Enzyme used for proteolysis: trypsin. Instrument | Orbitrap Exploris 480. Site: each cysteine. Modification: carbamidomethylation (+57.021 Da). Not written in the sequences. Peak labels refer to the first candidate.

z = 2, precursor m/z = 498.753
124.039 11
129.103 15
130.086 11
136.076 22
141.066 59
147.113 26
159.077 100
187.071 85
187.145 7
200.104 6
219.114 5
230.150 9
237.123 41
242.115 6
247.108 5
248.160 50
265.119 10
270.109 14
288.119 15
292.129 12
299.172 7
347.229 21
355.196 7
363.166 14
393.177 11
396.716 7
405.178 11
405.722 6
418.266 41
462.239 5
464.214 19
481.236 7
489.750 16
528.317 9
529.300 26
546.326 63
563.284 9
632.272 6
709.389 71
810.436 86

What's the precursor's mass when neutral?
Subtract 1.00728 from the m/z and multiply the result by 2: 995.491 Da.

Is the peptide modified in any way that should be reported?
No, none to report.

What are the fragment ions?
147.113,y1 +K
248.160,y2 +T
347.229,y3 +V
418.266,y4 +A
546.326,y5 +Q
709.389,y6 +Y
355.196,y6++
810.436,y7 +T
405.722,y7++
187.071,b2 +GE
288.119,b3 +T
129.103,y1-H2O
130.086,y1-NH3
230.150,y2-H2O
528.317,y5-H2O
529.300,y5-NH3
396.716,y7-H2O++
270.109,b3-H2O
632.272,b6-H2O
159.077,a2
489.750,precursor-H2O++
200.104,int(QA)
237.123,int(TY-CO)
247.108,int(TY-H2O)
265.119,int(TY)
292.129,int(YQ)
299.172,int(QAV)
363.166,int(YQA)
393.177,int(TYQ)
462.239,int(YQAV)
464.214,int(TYQA)
136.076,immonium Y

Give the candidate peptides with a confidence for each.
GETYQAVTK (0.99)

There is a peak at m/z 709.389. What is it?
The annotation at m/z 709.389 is y6, which stands for the last 6 residues (YQAVTK), charge 1+.

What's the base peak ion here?
m/z 159.077 is assigned as a2, that is, the first 2 residues (GE), charge 1+, minus CO.